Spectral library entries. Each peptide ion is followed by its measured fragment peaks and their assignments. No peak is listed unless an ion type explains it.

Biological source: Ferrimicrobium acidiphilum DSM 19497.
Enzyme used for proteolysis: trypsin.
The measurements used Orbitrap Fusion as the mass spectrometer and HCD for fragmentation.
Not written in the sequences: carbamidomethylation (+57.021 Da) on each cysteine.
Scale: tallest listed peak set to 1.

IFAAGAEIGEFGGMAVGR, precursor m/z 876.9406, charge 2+
- 232.1392:0.101 <y2>
- 233.1639:0.198 <a2>
- 261.1592:0.258 <b2>
- 332.1968:0.255 <b3>
- 647.3308:0.186 <y7>
- 660.3361:0.144 <b7>
- 794.4041:0.254 <y8>
- 923.4362:0.202 <y9>
- 941.4752:0.135 <b10-H2O>
- 980.4638:1.000 <y10>
- 1093.5443:0.503 <y11>
- 1222.5945:0.357 <y12>
- 1223.5989:0.369 <y12 iso1>
- 1293.6331:0.592 <y13>
- 1350.6523:0.445 <y14>
- 1421.6941:0.257 <y15>
- 1492.7136:0.135 <y16>
- 1493.7289:0.227 <y16 iso1>
Certainty: firm